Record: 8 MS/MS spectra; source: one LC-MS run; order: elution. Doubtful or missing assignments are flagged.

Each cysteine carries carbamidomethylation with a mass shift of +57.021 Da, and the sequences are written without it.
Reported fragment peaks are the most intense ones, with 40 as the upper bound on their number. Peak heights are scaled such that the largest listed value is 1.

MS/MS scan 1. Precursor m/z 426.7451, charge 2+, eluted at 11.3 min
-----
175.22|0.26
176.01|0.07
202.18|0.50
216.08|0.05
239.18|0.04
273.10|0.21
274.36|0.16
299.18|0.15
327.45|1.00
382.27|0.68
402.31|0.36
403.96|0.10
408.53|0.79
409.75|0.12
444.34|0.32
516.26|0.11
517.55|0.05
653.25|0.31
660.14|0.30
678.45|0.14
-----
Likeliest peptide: AQHNKVR
Est. probability: 90%
PTMs: none
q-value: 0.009
Stretches of unproven order: A1-Q2
Peak annotations: y1 (175.22); y2 (274.36); y3 (402.31); y4 (516.26); y5 (653.25); y5++ (327.45); b6 (678.45)

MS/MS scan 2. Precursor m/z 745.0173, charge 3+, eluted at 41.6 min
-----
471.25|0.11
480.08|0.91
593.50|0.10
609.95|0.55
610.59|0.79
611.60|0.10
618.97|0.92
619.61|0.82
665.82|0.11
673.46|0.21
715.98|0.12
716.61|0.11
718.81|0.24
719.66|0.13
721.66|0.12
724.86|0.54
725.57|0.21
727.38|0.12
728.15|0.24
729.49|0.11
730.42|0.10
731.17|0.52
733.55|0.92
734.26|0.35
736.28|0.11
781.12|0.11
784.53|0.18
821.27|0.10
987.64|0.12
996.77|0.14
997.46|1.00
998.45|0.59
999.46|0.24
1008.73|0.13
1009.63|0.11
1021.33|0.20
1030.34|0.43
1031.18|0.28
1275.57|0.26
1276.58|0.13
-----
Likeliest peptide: unknown

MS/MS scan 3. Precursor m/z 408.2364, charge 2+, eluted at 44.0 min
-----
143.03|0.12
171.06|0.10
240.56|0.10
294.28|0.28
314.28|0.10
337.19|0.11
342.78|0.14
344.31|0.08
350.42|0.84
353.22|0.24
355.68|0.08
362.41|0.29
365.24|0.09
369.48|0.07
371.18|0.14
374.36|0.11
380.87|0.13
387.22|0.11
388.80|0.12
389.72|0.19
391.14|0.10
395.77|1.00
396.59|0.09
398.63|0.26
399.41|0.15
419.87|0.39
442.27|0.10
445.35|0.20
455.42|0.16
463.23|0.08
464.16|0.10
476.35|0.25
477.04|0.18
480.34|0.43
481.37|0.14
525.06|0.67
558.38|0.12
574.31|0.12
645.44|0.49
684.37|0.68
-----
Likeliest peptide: GIAEAGGKL
Est. probability: 90%
PTMs: none
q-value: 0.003
Stretches of unproven order: G1-I2, G6-K8
Peak annotations: y4 (374.36); y5 (445.35); y6 (574.31); y7 (645.44); b2 (171.06); b4 (371.18); b5 (442.27); b8 (684.37); b4-H2O (353.22); a2 (143.03)

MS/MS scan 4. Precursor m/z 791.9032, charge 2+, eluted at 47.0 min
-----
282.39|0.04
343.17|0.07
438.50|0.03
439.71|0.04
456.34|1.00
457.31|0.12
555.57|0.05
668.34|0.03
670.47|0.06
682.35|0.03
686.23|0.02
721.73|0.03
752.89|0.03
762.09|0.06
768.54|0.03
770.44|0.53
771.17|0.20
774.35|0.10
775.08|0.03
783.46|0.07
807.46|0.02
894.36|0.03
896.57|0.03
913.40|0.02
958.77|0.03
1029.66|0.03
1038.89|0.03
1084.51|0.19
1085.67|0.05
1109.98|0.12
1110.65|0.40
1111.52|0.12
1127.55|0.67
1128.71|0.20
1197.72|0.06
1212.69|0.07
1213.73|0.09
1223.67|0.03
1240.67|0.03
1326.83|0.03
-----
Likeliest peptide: none found

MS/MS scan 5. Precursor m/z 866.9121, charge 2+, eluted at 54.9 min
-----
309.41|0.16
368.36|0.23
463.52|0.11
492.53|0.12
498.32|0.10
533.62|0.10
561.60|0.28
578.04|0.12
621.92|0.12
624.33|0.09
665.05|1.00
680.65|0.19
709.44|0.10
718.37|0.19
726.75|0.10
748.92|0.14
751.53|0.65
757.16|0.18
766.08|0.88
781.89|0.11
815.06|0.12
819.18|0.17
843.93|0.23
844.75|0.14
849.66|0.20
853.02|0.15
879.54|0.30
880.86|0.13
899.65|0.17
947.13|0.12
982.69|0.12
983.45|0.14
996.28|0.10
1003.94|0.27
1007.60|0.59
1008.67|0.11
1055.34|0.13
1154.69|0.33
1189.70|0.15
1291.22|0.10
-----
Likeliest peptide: SDSDSSFKQATSFVAR
Est. probability: 98%
PTMs: none
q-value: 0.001
Stretches of unproven order: S1-D2, S3-D4, T11-S12, F13-R16
Peak annotations: y4 (492.53); y6 (680.65); y7 (751.53); y8 (879.54); y9 (1007.60); y10 (1154.69); y12++ (665.05); y14++ (766.08); b9 (982.69); y14-H2O++ (757.16); y10++ or b11++ (578.04); y9 isotope (1008.67)

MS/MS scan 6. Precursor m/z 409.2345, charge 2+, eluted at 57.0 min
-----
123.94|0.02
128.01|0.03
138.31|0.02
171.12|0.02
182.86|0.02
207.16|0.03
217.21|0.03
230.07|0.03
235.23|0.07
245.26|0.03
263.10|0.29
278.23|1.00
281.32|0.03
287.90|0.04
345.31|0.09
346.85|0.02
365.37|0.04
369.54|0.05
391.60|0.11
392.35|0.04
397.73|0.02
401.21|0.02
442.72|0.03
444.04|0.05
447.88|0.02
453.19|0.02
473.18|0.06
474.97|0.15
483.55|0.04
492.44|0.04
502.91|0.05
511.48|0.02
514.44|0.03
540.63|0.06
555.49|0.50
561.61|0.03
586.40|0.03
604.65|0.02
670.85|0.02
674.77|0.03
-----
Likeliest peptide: FDPIIGR
Est. probability: 80%
Peak annotations: y3 (345.31); y5 (555.49); y5++ (278.23); b2 (263.10); b4 (473.18); b5 (586.40); b2-H2O (245.26); a2 (235.23)

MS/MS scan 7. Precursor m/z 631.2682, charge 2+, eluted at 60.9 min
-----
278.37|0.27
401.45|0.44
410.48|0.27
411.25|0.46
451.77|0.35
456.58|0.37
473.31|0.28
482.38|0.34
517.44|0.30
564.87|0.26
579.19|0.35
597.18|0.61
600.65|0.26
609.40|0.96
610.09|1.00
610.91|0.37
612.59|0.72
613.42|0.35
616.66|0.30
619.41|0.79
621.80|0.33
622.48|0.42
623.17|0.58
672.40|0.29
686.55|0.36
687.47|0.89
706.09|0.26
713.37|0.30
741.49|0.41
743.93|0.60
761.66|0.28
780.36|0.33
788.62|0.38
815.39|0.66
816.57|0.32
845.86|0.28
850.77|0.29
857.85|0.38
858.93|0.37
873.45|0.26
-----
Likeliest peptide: no confident match

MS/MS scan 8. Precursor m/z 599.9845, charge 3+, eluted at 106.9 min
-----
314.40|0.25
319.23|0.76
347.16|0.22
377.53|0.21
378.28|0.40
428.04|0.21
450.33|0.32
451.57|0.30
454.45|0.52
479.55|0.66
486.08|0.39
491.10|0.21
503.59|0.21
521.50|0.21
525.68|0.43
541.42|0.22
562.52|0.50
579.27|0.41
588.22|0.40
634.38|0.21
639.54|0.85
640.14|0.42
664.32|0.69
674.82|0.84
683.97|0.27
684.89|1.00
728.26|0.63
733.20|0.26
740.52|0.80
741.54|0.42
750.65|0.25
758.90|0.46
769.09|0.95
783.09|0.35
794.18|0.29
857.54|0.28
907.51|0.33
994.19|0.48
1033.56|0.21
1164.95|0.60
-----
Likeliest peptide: MATTFELLSGLLAMGSR
Est. probability: 90%
PTMs: none
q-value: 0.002
Stretches of unproven order: M1-L7, S9-L11, S16-R17
Peak annotations: y3 (319.23); y4 (450.33); y5 (521.50); y6 (634.38); b7 (794.18); b8 (907.51); b8++ (454.45); b12++ (639.54); b13++ (674.82); b14++ (740.52); b15++ (769.09); b10-H2O (1033.56)

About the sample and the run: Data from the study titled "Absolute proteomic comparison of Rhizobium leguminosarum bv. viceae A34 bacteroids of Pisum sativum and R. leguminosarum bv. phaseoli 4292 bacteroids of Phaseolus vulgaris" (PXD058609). Bacteroid proteomes of near isogenic Rhizobium leguminosarum strains were compared between pea nodules (bv. viciae A34) and common bean nodules (bv. phaseoli 4292). Absolute protein abundance was measured with a Hi3 spike-in standard, using three biological replicates each run three times. Sample conditions: material: root nodule bacteroids. Proteins were cut into peptides with trypsin. Note that the data were acquired on LTQ Orbitrap with CID fragmentation. MS2 resolution: low (0.5 m/z tolerance).